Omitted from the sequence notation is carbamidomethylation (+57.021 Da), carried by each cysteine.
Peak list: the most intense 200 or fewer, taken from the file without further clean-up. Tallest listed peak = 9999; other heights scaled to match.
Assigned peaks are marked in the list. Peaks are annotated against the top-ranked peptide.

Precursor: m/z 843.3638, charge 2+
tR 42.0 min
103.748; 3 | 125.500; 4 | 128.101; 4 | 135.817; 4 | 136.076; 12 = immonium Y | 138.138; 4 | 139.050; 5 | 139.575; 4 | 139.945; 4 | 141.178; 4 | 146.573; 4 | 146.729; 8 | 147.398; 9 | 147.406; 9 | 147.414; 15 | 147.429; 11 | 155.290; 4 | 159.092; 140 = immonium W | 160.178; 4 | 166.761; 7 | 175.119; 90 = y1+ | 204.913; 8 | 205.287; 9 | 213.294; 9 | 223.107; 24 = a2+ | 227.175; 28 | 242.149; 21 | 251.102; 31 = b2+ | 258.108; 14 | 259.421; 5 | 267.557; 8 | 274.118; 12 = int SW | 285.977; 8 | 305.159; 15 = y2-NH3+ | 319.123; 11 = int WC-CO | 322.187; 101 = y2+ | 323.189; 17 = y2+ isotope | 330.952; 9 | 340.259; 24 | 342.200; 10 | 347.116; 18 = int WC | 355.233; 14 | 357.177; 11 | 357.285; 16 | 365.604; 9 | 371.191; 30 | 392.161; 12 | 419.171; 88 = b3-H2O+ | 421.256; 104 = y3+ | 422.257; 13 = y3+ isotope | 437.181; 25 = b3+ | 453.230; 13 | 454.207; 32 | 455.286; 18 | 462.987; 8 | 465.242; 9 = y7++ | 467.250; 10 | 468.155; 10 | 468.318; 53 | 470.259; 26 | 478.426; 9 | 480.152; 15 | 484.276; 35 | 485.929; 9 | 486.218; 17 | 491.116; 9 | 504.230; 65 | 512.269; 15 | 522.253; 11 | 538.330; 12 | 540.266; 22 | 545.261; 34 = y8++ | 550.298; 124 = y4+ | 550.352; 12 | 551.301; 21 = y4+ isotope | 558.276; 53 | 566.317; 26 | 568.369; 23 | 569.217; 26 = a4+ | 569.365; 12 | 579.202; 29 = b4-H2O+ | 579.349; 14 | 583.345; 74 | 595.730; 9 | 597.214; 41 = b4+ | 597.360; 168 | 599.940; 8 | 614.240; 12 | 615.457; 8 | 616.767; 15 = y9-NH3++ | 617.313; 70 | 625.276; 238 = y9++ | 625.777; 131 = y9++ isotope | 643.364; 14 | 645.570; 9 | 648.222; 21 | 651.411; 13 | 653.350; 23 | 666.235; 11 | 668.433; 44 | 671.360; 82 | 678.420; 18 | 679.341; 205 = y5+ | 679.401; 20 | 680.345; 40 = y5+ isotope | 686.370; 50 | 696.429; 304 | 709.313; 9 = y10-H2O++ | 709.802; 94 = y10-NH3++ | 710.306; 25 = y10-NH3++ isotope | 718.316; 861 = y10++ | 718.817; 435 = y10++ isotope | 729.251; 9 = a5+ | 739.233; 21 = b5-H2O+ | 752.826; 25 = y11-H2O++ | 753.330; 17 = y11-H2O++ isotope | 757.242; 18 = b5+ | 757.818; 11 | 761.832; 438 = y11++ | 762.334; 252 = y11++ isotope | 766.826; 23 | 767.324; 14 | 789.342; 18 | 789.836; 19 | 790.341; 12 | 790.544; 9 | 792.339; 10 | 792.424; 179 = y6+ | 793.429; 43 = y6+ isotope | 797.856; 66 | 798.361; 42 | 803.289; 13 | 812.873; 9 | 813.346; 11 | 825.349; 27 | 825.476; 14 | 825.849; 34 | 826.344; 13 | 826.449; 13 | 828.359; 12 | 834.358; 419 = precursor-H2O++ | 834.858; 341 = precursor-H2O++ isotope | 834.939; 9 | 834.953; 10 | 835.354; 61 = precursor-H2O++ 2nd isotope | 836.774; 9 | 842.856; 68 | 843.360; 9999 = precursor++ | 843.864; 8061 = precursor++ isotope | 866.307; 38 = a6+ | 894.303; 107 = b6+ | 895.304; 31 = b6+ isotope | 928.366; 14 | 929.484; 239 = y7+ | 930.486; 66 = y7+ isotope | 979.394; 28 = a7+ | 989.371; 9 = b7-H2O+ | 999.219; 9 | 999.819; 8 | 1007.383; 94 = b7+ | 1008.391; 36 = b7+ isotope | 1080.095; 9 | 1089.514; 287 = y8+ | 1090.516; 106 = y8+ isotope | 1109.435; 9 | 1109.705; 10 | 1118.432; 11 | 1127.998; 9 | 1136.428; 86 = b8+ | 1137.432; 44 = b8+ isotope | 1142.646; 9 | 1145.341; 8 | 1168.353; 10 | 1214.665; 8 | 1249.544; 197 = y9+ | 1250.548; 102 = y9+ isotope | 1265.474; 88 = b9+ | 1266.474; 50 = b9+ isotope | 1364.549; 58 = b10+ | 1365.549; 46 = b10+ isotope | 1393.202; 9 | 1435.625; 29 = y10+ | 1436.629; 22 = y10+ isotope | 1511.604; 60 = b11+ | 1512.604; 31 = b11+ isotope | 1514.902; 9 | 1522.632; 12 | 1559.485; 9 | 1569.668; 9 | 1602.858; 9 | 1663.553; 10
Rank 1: YSWCCHLEEVFR
Posterior probability: 99%
Modified residues: only the fixed ones
Calculated monoisotopic mass: 1684.7126 Da
Precursor mass error: +0.2 ppm
Matched intensity: 91%
Bond coverage: 11 of 11
Order taken from the database: none

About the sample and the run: The sample: run type: standard. Fragmentation | HCD. Origin: chemical peptide synthesis.